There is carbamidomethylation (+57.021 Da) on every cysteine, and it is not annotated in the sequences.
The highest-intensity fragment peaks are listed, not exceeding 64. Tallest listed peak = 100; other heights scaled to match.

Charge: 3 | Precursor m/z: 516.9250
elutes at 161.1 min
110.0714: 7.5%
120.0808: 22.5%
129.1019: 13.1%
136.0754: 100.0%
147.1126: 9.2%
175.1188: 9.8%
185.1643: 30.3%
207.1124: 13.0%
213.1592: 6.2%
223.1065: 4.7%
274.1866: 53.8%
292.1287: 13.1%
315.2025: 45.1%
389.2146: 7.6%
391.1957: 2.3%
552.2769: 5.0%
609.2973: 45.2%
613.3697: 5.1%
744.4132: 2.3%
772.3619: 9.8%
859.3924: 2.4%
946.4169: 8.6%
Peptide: VISFGVSSYGYDVR, probability 99%
Mods: none
Calculated mass: 1547.7620 Da
Bonds covered: 9 of 13
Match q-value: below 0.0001
From protein: dCTP deaminase (dcd, Q88NV4)
Residues: 35-48
Measured neutral mass: 1547.753 Da
Stretches of unproven order: V1-I2, S3-V6
Peak annotations: 136.0754 -> imm(Y); 274.1866 -> y2; 609.2973 -> y5; 185.1643 -> a2; 120.0808 -> imm(F); 292.1287 -> int SFG; 772.3619 -> y6; 175.1188 -> y1; 946.4169 -> y8; 389.2146 -> y3; 213.1592 -> b2; 552.2769 -> y4; 859.3924 -> y7; 391.1957 -> int SFGV

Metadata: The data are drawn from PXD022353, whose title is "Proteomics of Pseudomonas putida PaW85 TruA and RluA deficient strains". The sample was taken from Pseudomonas putida KT2440. Conditions of this sample: strain: PaW85 (KT2440 isogenic); material: whole cells; genotype: rluA deletion; medium: M9 glucose + casamino acids; time: mid-log phase. Proteolysis was carried out with trypsin. The data come from LTQ Orbitrap XL.